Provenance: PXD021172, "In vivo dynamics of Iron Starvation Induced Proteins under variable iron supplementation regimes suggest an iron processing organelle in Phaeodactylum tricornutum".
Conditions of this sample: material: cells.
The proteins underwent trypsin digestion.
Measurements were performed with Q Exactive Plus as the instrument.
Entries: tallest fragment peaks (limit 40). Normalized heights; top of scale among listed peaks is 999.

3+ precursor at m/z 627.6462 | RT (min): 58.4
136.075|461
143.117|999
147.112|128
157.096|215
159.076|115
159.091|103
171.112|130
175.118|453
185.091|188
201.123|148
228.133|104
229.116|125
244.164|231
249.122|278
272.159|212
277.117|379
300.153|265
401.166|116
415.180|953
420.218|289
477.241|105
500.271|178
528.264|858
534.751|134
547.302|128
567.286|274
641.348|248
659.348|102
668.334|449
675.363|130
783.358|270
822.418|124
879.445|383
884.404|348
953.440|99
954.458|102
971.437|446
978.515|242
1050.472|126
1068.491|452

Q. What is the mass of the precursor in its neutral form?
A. Multiplying (m/z − 1.00728) by 3 gives a neutral mass of 1879.917 Da.

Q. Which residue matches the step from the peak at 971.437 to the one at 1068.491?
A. The gap equals 97.054 and corresponds to proline (P), which has a residue mass of 97.053.

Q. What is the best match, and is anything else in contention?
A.
1. [+57.0215]-IEDLLATPSTDTFSSAR, probability 85%

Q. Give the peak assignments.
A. 143.117 -> a1+ | 157.096 -> internal PS-CO | 159.076 -> internal SA | 171.112 -> b1+ | 175.118 -> y1+ | 185.091 -> internal PS | 201.123 -> internal DL-CO | 229.116 -> internal DL | 249.122 -> internal TF | 272.159 -> a2+ | 300.153 -> b2+ | 401.166 -> internal PSTD | 415.180 -> b3+ | 420.218 -> y4+ | 500.271 -> a4+ | 528.264 -> b4+ | 534.751 -> y10++ | 567.286 -> y5+ | 641.348 -> b5+ | 668.334 -> y6+ | 783.358 -> y7+ | 884.404 -> y8+ | 971.437 -> y9+ | 1050.472 -> y10-H2O+ | 1068.491 -> y10+

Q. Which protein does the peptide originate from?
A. Uncharacterized protein (PTTT1_LOCUS39312, A0A8J9TIT4), residues 10 to 26.

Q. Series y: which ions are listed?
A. y1, y4, y5, y6, y7, y8, y9 and y10.